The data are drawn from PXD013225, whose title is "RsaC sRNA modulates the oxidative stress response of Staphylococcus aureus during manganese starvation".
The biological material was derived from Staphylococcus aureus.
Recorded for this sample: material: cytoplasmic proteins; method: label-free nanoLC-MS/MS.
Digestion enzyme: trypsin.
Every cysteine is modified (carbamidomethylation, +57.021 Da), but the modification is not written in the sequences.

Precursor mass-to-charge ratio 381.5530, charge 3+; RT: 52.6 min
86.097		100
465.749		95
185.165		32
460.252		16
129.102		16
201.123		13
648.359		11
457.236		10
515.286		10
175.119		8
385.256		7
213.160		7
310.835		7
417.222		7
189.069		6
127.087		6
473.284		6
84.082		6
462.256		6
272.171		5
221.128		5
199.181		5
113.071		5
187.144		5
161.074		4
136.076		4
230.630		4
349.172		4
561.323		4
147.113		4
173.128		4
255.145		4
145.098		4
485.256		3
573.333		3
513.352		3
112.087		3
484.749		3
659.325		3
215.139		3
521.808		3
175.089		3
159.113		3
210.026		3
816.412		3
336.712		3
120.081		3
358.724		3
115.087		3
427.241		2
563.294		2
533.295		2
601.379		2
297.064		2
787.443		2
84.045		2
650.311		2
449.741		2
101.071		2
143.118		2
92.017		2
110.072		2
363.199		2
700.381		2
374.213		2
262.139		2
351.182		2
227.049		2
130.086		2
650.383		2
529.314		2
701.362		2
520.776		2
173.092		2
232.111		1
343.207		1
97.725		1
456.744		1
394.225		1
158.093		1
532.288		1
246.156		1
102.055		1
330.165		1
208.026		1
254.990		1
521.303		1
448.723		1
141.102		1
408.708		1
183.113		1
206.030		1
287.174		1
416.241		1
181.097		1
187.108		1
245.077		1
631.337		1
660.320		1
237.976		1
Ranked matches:
1. IVPNRYQPR (confidence 0.99)
Formula: C51H83N17O13; Mass error: +1.3 ppm; Cleavages seen: 6 of 8; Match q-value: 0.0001; Precursor neutral mass: 1141.637 Da
Matched peaks: 175.119 y1, 272.171 y2, 563.294 y4, 417.222 y6 2+, 465.749 y7 2+, 310.835 y7 3+, 515.286 y8 2+, 213.160 b2, 158.093 y1-NH3, 255.145 y2-NH3, 816.412 y6-NH3, 408.708 y6-NH3 2+, 457.236 y7-NH3 2+, 427.241 b7-H2O 2+, 185.165 a2, 659.325 int(PNRYQ), 84.045 imm. Q-NH3, 86.097 imm. L/I, 101.071 imm. Q, 112.087 imm. R-NH3, 136.076 imm. Y